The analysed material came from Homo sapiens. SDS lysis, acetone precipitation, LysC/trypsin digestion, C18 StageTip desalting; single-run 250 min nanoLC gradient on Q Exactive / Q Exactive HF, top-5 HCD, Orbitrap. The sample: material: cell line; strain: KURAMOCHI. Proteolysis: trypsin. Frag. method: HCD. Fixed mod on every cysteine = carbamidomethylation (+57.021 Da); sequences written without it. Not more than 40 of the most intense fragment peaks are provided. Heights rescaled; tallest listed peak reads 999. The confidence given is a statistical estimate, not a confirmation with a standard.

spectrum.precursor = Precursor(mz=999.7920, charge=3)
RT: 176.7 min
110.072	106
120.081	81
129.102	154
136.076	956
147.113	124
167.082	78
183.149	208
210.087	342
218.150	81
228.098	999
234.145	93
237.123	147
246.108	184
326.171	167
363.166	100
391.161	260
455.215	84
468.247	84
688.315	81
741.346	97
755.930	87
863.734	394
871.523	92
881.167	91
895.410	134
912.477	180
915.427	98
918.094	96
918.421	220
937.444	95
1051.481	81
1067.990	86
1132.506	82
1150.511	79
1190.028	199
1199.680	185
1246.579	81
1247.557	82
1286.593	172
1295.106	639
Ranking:
- [+43.0058]-TTYPIDETMIHNGPPHNSNFGYSYAK [90%]
Mods: carbamylation on the N-terminus
Formula: C133H189N35O43S
Monoisotopic mass: 2996.3399 Da
Precursor error: +4.8 ppm
Explained intensity: 74%
Backbone bonds with an ion: 12 of 25
Measured neutral mass: 2996.354 Da
Residues whose order the peaks leave open: T1-T2, T8-I10, H11-G13, P14-H16, N17-Y22, S23-Y24
Fragment ions: imm. H at 110.072; imm. F at 120.081; y1-H2O at 129.102; imm. Y at 136.076; y1 at 147.113; y2 at 218.150; b2-H2O at 228.098; b2 at 246.108; internal PID at 326.171; b3-H2O at 391.161; internal PIDE at 455.215; y4 at 468.247; y13++ at 741.346; y23+++ at 863.734; y16++ at 895.410; b16-H2O++ at 915.427; y24+++ at 918.094; y24+++ 13C at 918.421; y19++ at 1067.990; y20++ at 1132.506; y10 at 1150.511; y21++ at 1190.028; y22++ at 1246.579; y23-NH3++ at 1286.593; y23++ at 1295.106